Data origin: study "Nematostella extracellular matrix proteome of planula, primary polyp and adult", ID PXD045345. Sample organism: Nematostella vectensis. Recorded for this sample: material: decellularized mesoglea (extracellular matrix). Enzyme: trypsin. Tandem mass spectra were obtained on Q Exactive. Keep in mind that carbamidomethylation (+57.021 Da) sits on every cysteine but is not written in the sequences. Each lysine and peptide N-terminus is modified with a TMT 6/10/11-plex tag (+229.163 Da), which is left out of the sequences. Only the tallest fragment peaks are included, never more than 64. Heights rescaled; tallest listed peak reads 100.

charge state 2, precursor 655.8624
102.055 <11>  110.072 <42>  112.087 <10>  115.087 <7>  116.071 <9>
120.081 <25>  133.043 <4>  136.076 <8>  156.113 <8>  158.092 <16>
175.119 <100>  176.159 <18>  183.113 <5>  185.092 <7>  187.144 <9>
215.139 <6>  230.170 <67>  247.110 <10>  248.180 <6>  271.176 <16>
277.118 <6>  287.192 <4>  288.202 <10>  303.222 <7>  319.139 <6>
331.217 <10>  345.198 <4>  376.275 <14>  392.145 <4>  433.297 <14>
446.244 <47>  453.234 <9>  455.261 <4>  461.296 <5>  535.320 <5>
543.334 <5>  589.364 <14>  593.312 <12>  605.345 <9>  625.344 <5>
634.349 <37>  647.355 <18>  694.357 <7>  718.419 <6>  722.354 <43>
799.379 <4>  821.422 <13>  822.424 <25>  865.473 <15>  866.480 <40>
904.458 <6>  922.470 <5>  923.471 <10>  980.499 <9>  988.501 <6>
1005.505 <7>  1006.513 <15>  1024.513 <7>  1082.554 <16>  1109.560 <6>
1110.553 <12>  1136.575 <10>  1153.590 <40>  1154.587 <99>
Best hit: TDFEVTTLR [0.99]
Mass error: +1.7 ppm
Explained intensity: 44%
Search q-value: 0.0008
Source protein: CCA tRNA nucleotidyltransferase 1, mitochondrial (NEMVEDRAFT_v1g90946, A7RRV1)
Location: 93-101
Protein's organism: Nematostella vectensis
Residues whose order the peaks leave open: none
Peak identities: 175.119 [y1] | 288.202 [y2] | 589.364 [y5] | 865.473 [y7] | 980.499 [y8] | 331.217 [b1] | 446.244 [b2] | 593.312 [b3] | 722.354 [b4] | 821.422 [b5] | 922.470 [b6] | 158.092 [y1-17] | 271.176 [y2-17] | 904.458 [b6-18] | 1005.505 [b7-18] | 303.222 [a1] | 694.357 [a4] | 392.145 [internal-DFE] | 102.055 [E immonium] | 112.087 [R-17 immonium] | 120.081 [F immonium] | 230.170 [intact tag]